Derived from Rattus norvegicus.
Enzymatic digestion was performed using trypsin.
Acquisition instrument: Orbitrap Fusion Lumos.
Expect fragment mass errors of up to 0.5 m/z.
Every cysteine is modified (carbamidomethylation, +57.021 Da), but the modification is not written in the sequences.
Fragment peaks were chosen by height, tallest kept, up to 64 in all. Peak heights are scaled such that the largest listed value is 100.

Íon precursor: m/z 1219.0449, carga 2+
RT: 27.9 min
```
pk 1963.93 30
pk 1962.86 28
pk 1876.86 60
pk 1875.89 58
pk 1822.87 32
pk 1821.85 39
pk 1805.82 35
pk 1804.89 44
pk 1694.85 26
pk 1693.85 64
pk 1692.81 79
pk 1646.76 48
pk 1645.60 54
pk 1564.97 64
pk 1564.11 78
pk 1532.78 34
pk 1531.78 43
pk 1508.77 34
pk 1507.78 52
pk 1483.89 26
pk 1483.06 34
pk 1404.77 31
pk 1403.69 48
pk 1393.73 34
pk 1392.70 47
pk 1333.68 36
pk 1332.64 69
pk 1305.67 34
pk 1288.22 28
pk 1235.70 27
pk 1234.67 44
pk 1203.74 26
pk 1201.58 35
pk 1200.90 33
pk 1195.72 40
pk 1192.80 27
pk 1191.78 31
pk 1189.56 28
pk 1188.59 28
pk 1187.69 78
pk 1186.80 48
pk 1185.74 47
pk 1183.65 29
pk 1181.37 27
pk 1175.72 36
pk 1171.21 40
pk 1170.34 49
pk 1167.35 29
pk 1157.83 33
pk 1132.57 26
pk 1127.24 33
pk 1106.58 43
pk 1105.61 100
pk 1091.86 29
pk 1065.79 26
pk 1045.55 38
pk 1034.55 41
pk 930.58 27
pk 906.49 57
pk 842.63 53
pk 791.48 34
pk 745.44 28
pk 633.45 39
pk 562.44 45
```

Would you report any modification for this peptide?
No modifications to list.

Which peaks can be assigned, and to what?
562.44: y6, 633.45: y7, 791.48: y9, 906.49: y10, 1034.55: y11, 1105.61: y12, 1234.67: y13, 1305.67: y14, 1392.70: y15, 1507.78: y16, 1692.81: y18, 1821.85: y19, 1091.86: y23 2+, 1127.24: y24 2+, 745.44: b8, 930.58: b10, 1045.55: b11, 1132.57: b12, 1203.74: b13, 1332.64: b14, 1403.69: b15, 1531.78: b16, 1804.89: b19, 1875.89: b20, 1065.79: b23-H2O 2+, 1962.86: b21 or y21-NH3, 1106.58: y12 isotope, 1235.70: y13 isotope, 1333.68: b14 isotope, 1393.73: y15 isotope, 1404.77: b15 isotope, 1508.77: y16 isotope, 1532.78: b16 isotope, 1693.85: y18 isotope, 1805.82: b19 isotope, 1822.87: y19 isotope, 1876.86: b20 isotope

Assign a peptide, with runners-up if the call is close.
IAAMASAEGQDSAEAQDSAASGKPSS [confident]

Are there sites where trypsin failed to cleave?
No missed sites.